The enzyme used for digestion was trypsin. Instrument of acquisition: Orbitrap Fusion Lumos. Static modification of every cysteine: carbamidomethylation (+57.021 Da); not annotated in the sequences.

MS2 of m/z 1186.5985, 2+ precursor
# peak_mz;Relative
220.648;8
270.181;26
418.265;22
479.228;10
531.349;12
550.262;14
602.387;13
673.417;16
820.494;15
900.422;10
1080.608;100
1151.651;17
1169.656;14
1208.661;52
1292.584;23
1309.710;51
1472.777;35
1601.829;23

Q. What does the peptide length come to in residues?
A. Number of residues: 23.

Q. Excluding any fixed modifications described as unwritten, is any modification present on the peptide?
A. Nope.

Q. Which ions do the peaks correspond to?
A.
418.265  y4
531.349  y5
602.387  y6
673.417  y7
820.494  y8
1080.608  y10
1151.651  y11
1208.661  y12
1309.710  y13
1472.777  y14
1601.829  y15
270.181  b3
900.422  b9
1292.584  b13
479.228  APYF internal
550.262  PYFAA internal

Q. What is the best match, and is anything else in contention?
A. IGVVGGCQEYTGAPYFAAISALK (99%)

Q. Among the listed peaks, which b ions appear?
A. b3, b9 and b13.

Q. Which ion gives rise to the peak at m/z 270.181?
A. m/z 270.181 is assigned as b3, that is, the first 3 residues (IGV), charge 1+.

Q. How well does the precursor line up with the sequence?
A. Against the calculated m/z of 1186.6014, the error is -2.4 ppm.

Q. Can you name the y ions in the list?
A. y4, y5, y6, y7, y8, y10, y11, y12, y13, y14 and y15.